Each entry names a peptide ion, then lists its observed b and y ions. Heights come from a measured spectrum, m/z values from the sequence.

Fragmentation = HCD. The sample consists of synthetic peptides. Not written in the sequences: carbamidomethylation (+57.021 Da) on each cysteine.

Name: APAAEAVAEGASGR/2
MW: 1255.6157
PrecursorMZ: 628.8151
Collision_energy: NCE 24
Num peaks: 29
169.097 22 b2+
175.119 2 y1+
232.140 6 y2+
240.134 31 b3+
311.171 30 b4+
319.172 11 y3+
390.210 6 y4+
440.214 41 b5+
447.231 35 y5+
473.733 1 y10++
509.252 1 y11++
511.251 35 b6+
544.770 2 y12++
576.274 34 y6+
593.297 65 y13++
610.320 48 b7+
647.311 100 y7+
681.357 16 b8+
746.379 53 y8+
810.399 14 b9+
817.416 58 y9+
867.421 3 b10+
938.458 5 b11+
946.459 43 y10+
1017.496 26 y11+
1025.490 2 b12+
1082.511 1 b13+
1088.533 27 y12+
1185.586 1 y13+

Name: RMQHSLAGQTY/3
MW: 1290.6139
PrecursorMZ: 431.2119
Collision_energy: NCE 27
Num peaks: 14
182.081 100 y1+
277.137 6 b4++
283.129 20 y2+
320.653 20 b5++
377.195 27 b6++
412.713 45 b7++
416.207 11 b3+
441.224 49 b8++
505.253 85 b9++
553.266 14 b4+
555.777 26 b10++
753.382 13 b6+
824.420 10 b7+
881.441 19 b8+

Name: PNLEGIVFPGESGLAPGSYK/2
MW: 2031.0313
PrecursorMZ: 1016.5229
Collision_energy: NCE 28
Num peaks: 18
147.113 13 y1+
212.103 27 b2+
325.187 22 b3+
454.230 35 y4+
511.251 19 b5+
551.282 75 y5+
622.320 12 y6+
624.335 47 b6+
723.404 35 b7+
870.472 32 b8+
879.457 10 y9+
1008.500 41 y10+
1162.574 100 y12+
1309.642 73 y13+
1408.711 39 y14+
1410.726 11 b14+
1481.763 9 b15+
1578.816 14 y16+

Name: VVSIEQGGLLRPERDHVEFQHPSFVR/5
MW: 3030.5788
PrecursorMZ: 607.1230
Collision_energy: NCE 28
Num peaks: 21
175.119 8 y1+
199.144 100 b2+
286.176 19 b3+
303.174 52 y5++
371.703 14 y6++
399.260 1 b4+
421.256 3 y3+
508.288 10 y4+
509.267 8 y8++
551.946 4 y13+++
596.323 2 b16+++
605.341 87 y5+
623.322 4 y10++
691.852 8 y11++
742.399 9 y6+
773.742 3 y19+++
792.749 12 y20+++
835.435 19 y21+++
878.449 61 y22+++
916.144 3 y23+++
945.155 3 y24+++

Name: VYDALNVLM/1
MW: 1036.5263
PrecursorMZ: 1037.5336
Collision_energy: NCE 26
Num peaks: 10
263.139 6 b2+
263.142 6 y2+
378.166 10 b3+
449.203 15 b4+
476.254 4 y4+
562.287 21 b5+
676.330 43 b6+
775.398 100 b7+
775.402 100 y7+
888.483 19 b8+

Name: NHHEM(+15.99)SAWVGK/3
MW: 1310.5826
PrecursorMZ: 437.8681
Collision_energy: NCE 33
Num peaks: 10
147.113 60 y1+
204.134 100 y2+
252.109 33 b2+
303.203 48 y3+
333.127 37 b5++
376.643 27 b6++
389.168 32 b3+
489.282 48 y4+
647.351 20 y6+
823.315 28 b7+

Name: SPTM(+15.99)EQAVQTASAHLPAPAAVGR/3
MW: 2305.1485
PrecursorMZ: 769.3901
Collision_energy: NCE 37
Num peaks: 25
175.119 6 y1+
185.092 8 b2+
232.140 1 y2+
285.672 1 y6++
286.140 3 b3+
402.246 1 y4+
433.175 1 b4+
562.218 2 b5+
570.336 9 y6+
641.373 3 y7+
659.865 1 y14++
690.276 1 b6+
723.894 1 y15++
728.330 1 b14++
738.426 100 y8+
761.313 4 b7+
773.428 3 y16++
808.947 3 y17++
851.510 16 y9+
860.382 4 b8+
1059.606 4 y11+
1146.638 7 y12+
1217.675 4 y13+
1318.723 4 y14+
1446.781 1 y15+